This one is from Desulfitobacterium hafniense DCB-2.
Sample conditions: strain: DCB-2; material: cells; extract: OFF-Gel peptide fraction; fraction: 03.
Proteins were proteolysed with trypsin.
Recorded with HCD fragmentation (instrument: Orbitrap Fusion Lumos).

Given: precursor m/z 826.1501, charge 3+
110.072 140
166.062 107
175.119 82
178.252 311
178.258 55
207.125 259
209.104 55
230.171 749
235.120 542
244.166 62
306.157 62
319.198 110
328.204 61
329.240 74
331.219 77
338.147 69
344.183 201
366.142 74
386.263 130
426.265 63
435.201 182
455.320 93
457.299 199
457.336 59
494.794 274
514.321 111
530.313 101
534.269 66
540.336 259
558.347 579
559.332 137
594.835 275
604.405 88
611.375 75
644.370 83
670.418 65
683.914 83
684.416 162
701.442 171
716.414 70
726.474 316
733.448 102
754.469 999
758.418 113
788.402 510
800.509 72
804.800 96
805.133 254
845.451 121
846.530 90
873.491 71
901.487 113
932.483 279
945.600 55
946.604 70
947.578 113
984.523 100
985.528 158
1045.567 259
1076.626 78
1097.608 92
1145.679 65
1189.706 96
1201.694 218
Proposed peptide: [+229.1629]-VGATPVPHAEVLEFVK[+100.0160]PK[+229.1629] (0.90)
PTMs: a TMT 6/10/11-plex tag on the N-terminus, succinylation on K16 and a TMT 6/10/11-plex tag on K18; Chemical formula: C110[13C]8H188N24[15N]2O31; Precursor error: +5.7 ppm; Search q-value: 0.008; Protein match: Lipoprotein (Dhaf_1485, B8FP12); Measured neutral mass: 2475.428 Da
Fragment annotation:
754.47 b6
230.17 intact tag
558.35 b4
726.47 a6
594.84 b10^2
494.79 b8^2
540.34 b4-H2O
457.30 b3
435.20 int. PHAE
701.44 y3
684.42 y3-NH3
110.07 H immonium
386.26 b2
947.58 y5
530.31 b9^2
1189.71 y7
455.32 y2-H2O
644.37 b11^2
1076.63 y6
329.24 b1
800.51 y4
338.15 int. HAE
534.27 int. PHAEV
306.16 int. PHA